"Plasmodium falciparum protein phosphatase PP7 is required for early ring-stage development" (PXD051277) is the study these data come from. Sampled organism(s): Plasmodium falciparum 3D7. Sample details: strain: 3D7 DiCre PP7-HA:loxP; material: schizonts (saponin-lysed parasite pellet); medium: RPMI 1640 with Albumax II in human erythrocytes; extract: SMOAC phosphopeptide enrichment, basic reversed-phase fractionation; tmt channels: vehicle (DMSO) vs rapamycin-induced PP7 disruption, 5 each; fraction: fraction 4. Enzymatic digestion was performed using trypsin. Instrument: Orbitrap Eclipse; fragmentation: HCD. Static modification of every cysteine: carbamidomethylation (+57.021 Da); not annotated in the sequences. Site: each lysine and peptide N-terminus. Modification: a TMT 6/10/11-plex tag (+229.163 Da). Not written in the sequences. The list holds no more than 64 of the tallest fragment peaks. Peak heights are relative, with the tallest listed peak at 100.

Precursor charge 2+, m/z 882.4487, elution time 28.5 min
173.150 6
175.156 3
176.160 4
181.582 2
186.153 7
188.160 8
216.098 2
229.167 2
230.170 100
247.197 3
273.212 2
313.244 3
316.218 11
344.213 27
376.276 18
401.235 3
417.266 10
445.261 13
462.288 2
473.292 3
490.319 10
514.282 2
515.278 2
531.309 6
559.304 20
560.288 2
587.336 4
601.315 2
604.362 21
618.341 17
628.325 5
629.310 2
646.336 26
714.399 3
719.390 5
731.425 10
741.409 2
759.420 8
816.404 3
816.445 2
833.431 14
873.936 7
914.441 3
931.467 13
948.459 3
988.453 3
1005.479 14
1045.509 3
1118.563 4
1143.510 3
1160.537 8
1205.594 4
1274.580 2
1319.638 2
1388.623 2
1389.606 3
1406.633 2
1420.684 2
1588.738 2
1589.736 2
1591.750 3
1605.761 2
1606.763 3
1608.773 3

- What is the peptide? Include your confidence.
  NTNSIGDNDNNK
Match confidence: firm, 99%

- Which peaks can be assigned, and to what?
  216.098 (internal-TN), 230.170 (whole tag), 316.218 (a1), 344.213 (b1), 376.276 (y1), 417.266 (a2), 445.261 (b2), 473.292 (y2-NH3), 490.319 (y2), 531.309 (a3), 559.304 (b3), 587.336 (y3-NH3), 604.362 (y3), 618.341 (a4), 628.325 (b4-H2O), 629.310 (b4-NH3), 646.336 (b4), 719.390 (y4), 731.425 (a5), 741.409 (b5-H2O), 759.420 (b5), 816.404 (y5-NH3), 816.445 (b6), 833.431 (y5), 873.936 (parent-NH3++), 914.441 (b7-NH3), 931.467 (b7), 948.459 (y6), 988.453 (y7-NH3), 1005.479 (y7), 1045.509 (b8), 1118.563 (y8), 1143.510 (b9-NH3), 1160.537 (b9), 1205.594 (y9), 1274.580 (b10), 1319.638 (y10), 1388.623 (b11), 1420.684 (y11)

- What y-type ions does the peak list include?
  y1, y2, y3, y4, y5, y6, y7, y8, y9, y10 and y11.